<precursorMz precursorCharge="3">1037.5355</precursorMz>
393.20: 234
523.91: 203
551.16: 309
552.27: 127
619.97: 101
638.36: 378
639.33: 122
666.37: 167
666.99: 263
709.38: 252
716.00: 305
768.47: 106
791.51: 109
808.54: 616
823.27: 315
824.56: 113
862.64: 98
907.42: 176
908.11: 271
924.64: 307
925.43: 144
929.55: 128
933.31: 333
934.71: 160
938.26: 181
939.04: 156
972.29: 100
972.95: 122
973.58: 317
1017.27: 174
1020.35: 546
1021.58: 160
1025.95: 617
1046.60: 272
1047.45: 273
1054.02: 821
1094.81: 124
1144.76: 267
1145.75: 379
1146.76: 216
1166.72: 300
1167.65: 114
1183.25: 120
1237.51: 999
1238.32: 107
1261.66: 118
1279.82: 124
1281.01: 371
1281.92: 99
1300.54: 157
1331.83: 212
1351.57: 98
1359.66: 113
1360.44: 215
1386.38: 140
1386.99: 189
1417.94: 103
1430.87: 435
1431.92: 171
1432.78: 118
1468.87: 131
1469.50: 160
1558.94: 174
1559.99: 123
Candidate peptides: {"(+229.16)-LTMDTAAIVDAVQGSELIETNASGTAFR": "secure, 99%"}
Modifications: a TMT 6/10/11-plex tag on the N-terminus; Theoretical neutral mass: 3109.5804 Da; Precursor error: +1.4 ppm; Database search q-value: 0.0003; From protein: Metallophosphatase family protein (PAPYR_1845, A0ABQ8URE5); Location: 40-67; Organism: Paratrimastix pyriformis; Measured neutral mass: 3109.585 Da
Matched peaks: y3 393.20, y5 551.16, y5+i 552.27, y6 638.36, y6+i 639.33, y7 709.38, b12(2+) 716.00, b5 791.51, b14(2+) 808.54, y8 823.27, b6 862.64, y9-NH3 or b16-H2O(2+) 907.42, y9 924.64, b7 933.31, b17(2+) 972.95, b8 1046.60, b20(2+) 1144.76, b9 1145.75, b9+i 1146.76, y11 1166.72, y11+i 1167.65, b22(2+) 1237.51, y12-H2O 1261.66, y12 1279.82, b23(2+) 1281.01, b11 1331.83, b25(2+) 1359.66, b26-H2O(2+) 1386.38, b12 1430.87, b12+i 1431.92, b27(2+) 1468.87, b13 1558.94, b13+i 1559.99

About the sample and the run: The sample was taken from Paratrimastix pyriformis. Experimental condition: material: cells; tmt channels: differential centrifugation subcellular fractions (LOPIT). Cleaved with trypsin. MS2 spectra: CID, acquired on Orbitrap Fusion. MS2 resolution: low (0.5 m/z tolerance).